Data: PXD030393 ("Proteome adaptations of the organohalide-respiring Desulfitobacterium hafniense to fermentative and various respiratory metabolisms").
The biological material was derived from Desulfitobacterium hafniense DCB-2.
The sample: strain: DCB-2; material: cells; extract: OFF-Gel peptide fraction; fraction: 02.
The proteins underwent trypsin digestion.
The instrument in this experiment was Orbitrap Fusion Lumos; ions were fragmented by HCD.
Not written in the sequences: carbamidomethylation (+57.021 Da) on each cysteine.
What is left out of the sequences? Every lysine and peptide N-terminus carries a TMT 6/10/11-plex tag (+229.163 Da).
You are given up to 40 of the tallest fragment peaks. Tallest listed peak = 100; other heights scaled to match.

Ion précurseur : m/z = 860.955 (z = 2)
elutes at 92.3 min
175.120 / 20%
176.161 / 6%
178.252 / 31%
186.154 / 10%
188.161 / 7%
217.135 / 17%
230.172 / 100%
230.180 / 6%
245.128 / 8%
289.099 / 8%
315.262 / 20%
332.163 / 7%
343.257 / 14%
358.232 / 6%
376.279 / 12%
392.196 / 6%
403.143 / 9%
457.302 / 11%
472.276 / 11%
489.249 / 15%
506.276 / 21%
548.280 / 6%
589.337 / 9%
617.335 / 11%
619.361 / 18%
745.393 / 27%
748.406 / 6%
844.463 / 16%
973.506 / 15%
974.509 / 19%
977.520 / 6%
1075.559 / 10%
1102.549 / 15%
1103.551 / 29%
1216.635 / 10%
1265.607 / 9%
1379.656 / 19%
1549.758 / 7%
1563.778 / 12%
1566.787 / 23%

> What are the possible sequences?
* LNCQVEELPFSR (confidence 0.99)

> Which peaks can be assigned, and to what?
{"175.120": "y1", "230.172": "whole tag", "245.128": "y2-17", "315.262": "a1", "332.163": "internal PFS", "343.257": "b1", "392.196": "y3-17", "403.143": "internal NCQ", "457.302": "b2", "489.249": "y4-17", "506.276": "y4", "589.337": "a3", "617.335": "b3", "619.361": "y5", "745.393": "b4", "748.406": "y6", "844.463": "b5", "973.506": "b6", "974.509": "b6 M+1", "1102.549": "b7"}

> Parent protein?
FAD dependent oxidoreductase (Dhaf_3145, B8G1B5), residues 565 to 576.

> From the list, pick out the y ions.
y1, y4, y5 and y6.

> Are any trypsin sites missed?
The peptide contains none.

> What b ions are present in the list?
b1, b2, b3, b4, b5, b6 and b7.